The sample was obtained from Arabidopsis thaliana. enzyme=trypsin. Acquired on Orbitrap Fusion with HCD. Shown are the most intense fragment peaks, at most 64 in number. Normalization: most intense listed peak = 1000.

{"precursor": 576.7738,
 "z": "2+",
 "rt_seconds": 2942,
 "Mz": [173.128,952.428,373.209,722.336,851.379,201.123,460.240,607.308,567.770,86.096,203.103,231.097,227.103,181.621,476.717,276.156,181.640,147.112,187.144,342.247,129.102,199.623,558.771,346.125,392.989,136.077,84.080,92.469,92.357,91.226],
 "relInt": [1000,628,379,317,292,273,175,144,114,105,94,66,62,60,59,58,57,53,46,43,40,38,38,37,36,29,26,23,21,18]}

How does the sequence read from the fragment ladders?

The precursor has m/z 576.7738 and charge 2+, which gives a neutral mass of 1151.533 Da.

From the C-terminus, the y series, with water plus one proton (19.018) as its origin:
y1 147.112: +128.094 = K
y2 276.156: +129.044 = E
y3 373.209: +97.053 = P
y4 460.240: +87.031 = S
y5 607.308: +147.068 = F
y6 722.336: +115.028 = D
y7 851.379: +129.043 = E
y8 952.428: +101.049 = T
Interval from the last y ion to the full peptide (MH+): 200.11 = maybe L/I + S, or T + V; order not shown

Partial sequence: <200.11>TEDFSPEK.

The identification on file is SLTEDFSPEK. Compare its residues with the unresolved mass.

200.11 Da is SL, whose residues add up to 200.116.
The peptide's calculated mass is 1151.535 Da.

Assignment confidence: almost certain
Annotated peaks: y1+ (147.112), y2+ (276.156), y3+ (373.209), y4+ (460.240), y5+ (607.308), y6+ (722.336), y7+ (851.379), y8+ (952.428), y8++ (476.717), b2+ (201.123), y1-H2O+ (129.102), a2+ (173.128), precursor-H2O++ (567.770), internal TE-CO (203.103), internal PE (227.103), internal TE (231.097), internal TED (346.125), imm. K-NH3 (84.080), imm. L/I (86.096)